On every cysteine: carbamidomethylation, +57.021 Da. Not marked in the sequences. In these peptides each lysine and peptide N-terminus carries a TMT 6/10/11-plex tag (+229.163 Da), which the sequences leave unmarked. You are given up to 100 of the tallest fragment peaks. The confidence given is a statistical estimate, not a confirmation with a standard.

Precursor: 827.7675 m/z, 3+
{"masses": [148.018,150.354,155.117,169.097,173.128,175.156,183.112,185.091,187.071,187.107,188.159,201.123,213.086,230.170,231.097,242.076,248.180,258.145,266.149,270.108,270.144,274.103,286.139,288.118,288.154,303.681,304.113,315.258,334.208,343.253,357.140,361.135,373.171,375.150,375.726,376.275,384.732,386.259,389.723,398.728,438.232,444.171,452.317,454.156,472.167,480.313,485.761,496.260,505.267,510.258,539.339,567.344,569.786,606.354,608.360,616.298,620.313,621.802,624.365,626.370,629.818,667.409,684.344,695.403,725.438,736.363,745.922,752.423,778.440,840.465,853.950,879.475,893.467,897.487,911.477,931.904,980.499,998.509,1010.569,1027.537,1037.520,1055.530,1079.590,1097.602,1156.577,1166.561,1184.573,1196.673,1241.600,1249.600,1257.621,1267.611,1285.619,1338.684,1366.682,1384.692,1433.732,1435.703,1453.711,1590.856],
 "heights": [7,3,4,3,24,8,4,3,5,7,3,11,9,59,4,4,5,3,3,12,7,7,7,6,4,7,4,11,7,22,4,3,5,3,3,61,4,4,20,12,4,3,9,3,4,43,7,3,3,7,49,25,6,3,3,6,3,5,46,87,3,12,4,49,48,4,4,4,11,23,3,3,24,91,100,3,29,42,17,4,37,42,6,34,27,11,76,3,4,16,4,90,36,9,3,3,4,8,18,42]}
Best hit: LHSGATDSGETVSIGDVSYK - 99%
Theoretical neutral mass: 2480.2800 Da
Bond coverage: 19 of 19
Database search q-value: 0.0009
Source protein: von Willebrand factor A domain-containing protein 8 (Vwa8, Q8CC88)
Protein's organism: Mus musculus
Neutral mass: 2480.281 Da
Fragment matches: 169.10 -> internal-VS-H2O, 173.13 -> internal-TV-CO, 183.11 -> internal-TV-H2O, 187.07 -> internal-GE, 187.11 -> internal-VS, 201.12 -> internal-TV, 213.09 -> internal-ET-H2O, 230.17 -> tag ion, 231.10 -> internal-ET, 258.15 -> internal-SIG, 270.11 -> internal-ATD-H2O, 270.14 -> internal-TVS-H2O, 274.10 -> internal-SGE, 286.14 -> internal-IGD, 288.12 -> internal-ATD, 288.15 -> internal-TVS, 303.68 -> b4-H2O++, 304.11 -> internal-TDS, 315.26 -> a1, 343.25 -> b1, 361.14 -> internal-TDSG, 373.17 -> internal-SIGD, 375.15 -> internal-ATDS, 376.28 -> y1, 389.72 -> b6-H2O++, 398.73 -> b6++, 452.32 -> a2, 480.31 -> b2, 539.34 -> y2, 567.34 -> b3, 606.35 -> b4-H2O, 608.36 -> y3-H2O, 624.37 -> b4, 626.37 -> y3, 667.41 -> a5, 695.40 -> b5, 725.44 -> y4, 736.36 -> b13++, 778.44 -> b6-H2O, 840.47 -> y5, 879.48 -> y6-H2O, 893.47 -> b7-H2O, 897.49 -> y6, 911.48 -> b7, 980.50 -> b8-H2O, 998.51 -> b8, 1010.57 -> y7, 1027.54 -> a9, 1037.52 -> b9-H2O, 1055.53 -> b9, 1079.59 -> y8-H2O, 1097.60 -> y8, 1156.58 -> a10, 1166.56 -> b10-H2O, 1184.57 -> b10, 1196.67 -> y9, 1257.62 -> a11, 1267.61 -> b11-H2O, 1285.62 -> b11, 1366.68 -> b12-H2O, 1384.69 -> b12, 1453.71 -> b13-H2O

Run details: The sample material stems from Mus musculus. Sample details: strain: C57BL/6J; genotype: wild type. The proteins were cleaved with trypsin. The instrument in this experiment was Orbitrap Fusion Lumos.